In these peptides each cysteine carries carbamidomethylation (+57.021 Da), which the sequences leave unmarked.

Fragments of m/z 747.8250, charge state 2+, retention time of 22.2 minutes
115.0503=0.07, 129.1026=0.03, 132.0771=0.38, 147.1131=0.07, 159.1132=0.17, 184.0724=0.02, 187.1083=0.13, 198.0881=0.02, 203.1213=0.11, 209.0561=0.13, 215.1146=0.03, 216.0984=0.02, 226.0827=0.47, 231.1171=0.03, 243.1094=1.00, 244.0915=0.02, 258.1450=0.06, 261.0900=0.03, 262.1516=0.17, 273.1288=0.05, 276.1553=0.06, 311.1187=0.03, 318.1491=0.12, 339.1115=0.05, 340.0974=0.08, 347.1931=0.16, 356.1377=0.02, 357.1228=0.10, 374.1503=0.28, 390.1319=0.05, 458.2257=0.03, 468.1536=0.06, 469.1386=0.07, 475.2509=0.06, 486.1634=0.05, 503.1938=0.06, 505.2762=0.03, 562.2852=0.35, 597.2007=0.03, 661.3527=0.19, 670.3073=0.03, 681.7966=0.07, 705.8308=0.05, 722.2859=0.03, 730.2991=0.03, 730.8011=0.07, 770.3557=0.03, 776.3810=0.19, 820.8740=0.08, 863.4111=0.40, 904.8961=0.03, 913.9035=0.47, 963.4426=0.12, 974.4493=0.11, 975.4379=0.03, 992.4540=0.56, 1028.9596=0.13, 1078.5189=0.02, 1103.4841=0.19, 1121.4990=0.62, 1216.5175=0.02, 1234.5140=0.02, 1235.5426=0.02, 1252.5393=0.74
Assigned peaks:
m/z 147.1131: y1
m/z 276.1553: y2
m/z 347.1931: y3
m/z 475.2509: y4
m/z 562.2852: y5
m/z 661.3527: y6
m/z 776.3810: y7
m/z 863.4111: y8
m/z 992.4540: y9
m/z 1121.4990: y10
m/z 1252.5393: y11
m/z 243.1094: b2
m/z 374.1503: b3
m/z 503.1938: b4
m/z 129.1026: y1-18
m/z 258.1450: y2-18
m/z 458.2257: y4-17
m/z 974.4493: y9-18
m/z 975.4379: y9-17
m/z 1103.4841: y10-18
m/z 681.7966: y12-18(2+)
m/z 226.0827: b2-17
m/z 356.1377: b3-18
m/z 357.1228: b3-17
m/z 486.1634: b4-17
m/z 215.1146: a2
m/z 159.1132: int(VS-28)
m/z 187.1083: int(VS)
m/z 198.0881: int(SQ-18)
m/z 216.0984: int(SQ)
m/z 261.0900: int(ME)
m/z 390.1319: int(MEE)
Best match: NQMEESDVSQAEK (0.99)
Elemental formula: C58H95N17O27S | Bonds covered: 11 of 12 | Species: Homo sapiens | Observed mass: 1493.635 Da | Order taken from the database: N1-Q2

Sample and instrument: The material is from Homo sapiens. Note that fragmentation was by HCD.